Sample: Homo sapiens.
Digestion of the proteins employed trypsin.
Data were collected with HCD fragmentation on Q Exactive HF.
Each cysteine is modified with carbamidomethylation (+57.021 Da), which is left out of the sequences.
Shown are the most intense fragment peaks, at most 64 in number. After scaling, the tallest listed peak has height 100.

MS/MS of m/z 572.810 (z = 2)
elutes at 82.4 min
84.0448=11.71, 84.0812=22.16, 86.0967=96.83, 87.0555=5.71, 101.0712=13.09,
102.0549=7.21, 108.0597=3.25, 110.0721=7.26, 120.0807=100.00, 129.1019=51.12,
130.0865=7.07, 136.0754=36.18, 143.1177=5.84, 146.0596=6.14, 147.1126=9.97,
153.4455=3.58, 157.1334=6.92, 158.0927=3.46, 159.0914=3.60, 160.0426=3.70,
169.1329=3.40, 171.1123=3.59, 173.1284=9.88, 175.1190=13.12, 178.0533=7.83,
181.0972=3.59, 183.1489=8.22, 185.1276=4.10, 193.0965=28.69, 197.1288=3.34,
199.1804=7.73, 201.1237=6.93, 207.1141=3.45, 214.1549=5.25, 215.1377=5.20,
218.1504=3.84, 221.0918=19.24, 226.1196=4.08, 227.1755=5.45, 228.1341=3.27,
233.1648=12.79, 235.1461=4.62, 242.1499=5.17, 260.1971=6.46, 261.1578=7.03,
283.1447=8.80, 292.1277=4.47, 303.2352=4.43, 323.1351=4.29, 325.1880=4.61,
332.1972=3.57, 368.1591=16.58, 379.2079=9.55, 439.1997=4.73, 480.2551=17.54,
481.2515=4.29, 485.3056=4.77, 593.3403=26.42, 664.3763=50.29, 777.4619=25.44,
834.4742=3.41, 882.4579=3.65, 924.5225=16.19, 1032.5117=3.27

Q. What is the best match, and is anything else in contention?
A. GYFLALTGFR
Estimated probability: 99%

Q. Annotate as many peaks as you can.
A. {"175.1190": "y1", "379.2079": "y3", "480.2551": "y4", "593.3403": "y5", "664.3763": "y6", "777.4619": "y7", "924.5225": "y8", "221.0918": "b2", "368.1591": "b3", "158.0927": "y1-17", "193.0965": "a2", "157.1334": "LA-28 internal", "185.1276": "LA internal", "197.1288": "LT-18 internal", "215.1377": "LT internal", "233.1648": "FL-28 internal", "261.1578": "FL internal", "332.1972": "FLA internal", "86.0967": "immonium L/I", "120.0807": "immonium F", "136.0754": "immonium Y"}